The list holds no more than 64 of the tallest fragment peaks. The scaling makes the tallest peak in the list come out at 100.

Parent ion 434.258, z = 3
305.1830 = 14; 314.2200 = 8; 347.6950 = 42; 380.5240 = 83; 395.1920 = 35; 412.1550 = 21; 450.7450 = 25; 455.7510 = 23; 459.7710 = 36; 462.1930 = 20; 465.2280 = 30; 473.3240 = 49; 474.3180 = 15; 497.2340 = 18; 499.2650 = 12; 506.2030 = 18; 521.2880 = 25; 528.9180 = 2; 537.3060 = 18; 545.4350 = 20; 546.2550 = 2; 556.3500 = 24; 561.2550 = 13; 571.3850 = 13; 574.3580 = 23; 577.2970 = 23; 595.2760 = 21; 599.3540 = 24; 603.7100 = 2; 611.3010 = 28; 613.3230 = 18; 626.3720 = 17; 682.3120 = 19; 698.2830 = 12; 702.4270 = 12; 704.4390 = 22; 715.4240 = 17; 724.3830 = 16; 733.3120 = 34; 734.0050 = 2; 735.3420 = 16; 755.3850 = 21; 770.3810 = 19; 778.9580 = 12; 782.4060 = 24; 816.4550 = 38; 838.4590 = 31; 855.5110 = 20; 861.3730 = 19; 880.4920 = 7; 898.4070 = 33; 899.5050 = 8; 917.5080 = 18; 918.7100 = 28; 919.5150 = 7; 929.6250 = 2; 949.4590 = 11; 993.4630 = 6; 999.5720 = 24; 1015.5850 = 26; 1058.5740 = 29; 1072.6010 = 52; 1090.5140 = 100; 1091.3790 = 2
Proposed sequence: VKGVTNQTGLKR (0.99)
PTMs: none | Chemical formula: C55H101N19O17 | Theoretical neutral mass: 1299.7623 Da | Matched intensity: 19% | Backbone bonds with an ion: 6 of 11 | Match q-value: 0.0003 | Residues the ladder does not order: V1-K2, G3-V4, G9-R12
Peak annotations:
473.3240	y4
816.4550	y7
450.7450	y8-17^2
999.5720	y9-17
599.3540	b6
556.3500	y5-18
574.3580	y5
917.5080	y8
537.3060	y10^2
702.4270	y6
899.5050	y8-18

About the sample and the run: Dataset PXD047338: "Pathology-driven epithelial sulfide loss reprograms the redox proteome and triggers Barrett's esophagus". The sample analysed here came from Homo sapiens. Conditions of this sample: material: esophageal biopsy. Enzymatic digestion was performed using trypsin. Analysis was carried out on timsTOF Pro 2.